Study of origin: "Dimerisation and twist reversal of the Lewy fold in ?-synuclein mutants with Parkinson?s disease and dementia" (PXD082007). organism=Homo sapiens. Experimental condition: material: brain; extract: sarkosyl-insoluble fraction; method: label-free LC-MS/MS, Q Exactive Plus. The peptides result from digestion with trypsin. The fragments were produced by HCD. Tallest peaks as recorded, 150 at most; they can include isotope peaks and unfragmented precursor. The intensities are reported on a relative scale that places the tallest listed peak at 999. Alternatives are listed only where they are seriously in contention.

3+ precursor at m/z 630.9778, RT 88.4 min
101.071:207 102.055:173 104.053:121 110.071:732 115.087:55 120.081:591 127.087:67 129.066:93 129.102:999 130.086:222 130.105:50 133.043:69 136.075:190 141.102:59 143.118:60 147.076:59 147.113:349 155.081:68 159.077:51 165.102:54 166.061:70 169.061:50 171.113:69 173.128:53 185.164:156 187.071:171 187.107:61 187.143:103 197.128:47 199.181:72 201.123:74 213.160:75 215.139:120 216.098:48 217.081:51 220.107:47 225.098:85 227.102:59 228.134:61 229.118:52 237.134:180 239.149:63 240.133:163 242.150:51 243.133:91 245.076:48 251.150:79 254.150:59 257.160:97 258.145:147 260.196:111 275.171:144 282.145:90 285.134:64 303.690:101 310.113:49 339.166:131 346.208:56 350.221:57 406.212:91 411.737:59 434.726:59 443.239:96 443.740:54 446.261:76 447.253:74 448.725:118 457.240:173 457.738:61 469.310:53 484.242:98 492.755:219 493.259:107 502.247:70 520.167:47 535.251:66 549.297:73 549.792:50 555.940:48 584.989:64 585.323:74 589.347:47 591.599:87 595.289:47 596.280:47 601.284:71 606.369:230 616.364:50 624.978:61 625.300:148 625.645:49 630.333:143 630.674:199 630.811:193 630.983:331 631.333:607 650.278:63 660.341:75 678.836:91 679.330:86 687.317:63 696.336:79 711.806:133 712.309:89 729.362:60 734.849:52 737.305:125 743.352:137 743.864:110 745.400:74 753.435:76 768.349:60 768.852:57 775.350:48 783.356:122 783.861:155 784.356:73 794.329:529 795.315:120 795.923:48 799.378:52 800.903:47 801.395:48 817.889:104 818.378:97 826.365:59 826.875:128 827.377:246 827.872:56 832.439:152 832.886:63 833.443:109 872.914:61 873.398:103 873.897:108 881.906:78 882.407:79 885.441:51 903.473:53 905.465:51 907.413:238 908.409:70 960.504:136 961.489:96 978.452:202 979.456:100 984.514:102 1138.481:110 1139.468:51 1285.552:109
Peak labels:
101.071 → immonium Q
102.055 → immonium E
104.053 → immonium M
110.071 → immonium H
120.081 → b2-H2O^2
129.102 → y1-H2O
130.086 → y1-NH3
130.105 → y1-H2O M+1
133.043 → immonium C(cam)
143.118 → internal LG-CO
147.113 → y1
171.113 → internal LG
185.164 → internal VL-CO
213.160 → internal VL
217.081 → internal DE-CO
228.134 → internal QV
239.149 → b2-H2O
240.133 → b2-NH3
242.150 → internal ALG
245.076 → internal DE
251.150 → internal LH
257.160 → b2
258.145 → y2-NH3
275.171 → y2
285.134 → internal HF
303.690 → b5^2
406.212 → y3
448.725 → b7-NH3^2
457.240 → b7^2
457.738 → b7^2 M+1
469.310 → b4
484.242 → b8-NH3^2
492.755 → b8^2
493.259 → b8^2 M+1
535.251 → y4
549.297 → b9^2
589.347 → b5-NH3
606.369 → b5
624.978 → prec-H2O^3
625.300 → prec-NH3^3
650.278 → y5
678.836 → b12^2
711.806 → y12^2
712.309 → y12^2 M+1
734.849 → b13-NH3^2
737.305 → y6
743.352 → b13^2
753.435 → b6
768.349 → y13^2
768.852 → y13^2 M+1
794.329 → y7
817.889 → y14^2
872.914 → b15^2
873.398 → y15-NH3^2
873.897 → y15-NH3^2 M+1
881.906 → y15^2
882.407 → y15^2 M+1
907.413 → y8
908.409 → y8 M+1
978.452 → y9
979.456 → y9 M+1
984.514 → b8
1138.481 → y10
1285.552 → y11
Putative IDs: {"KQVLHFC[Carbamidomethyl]ALGSDEMQK": "99%"}
Modified residues: carbamidomethylation on C7; Calculated monoisotopic mass: 1889.9128 Da; Precursor mass error: -0.6 ppm; Share of listed intensity explained: 54%; Bond coverage: 15 of 15; Taxon: Homo sapiens; Observed mass: 1889.912 Da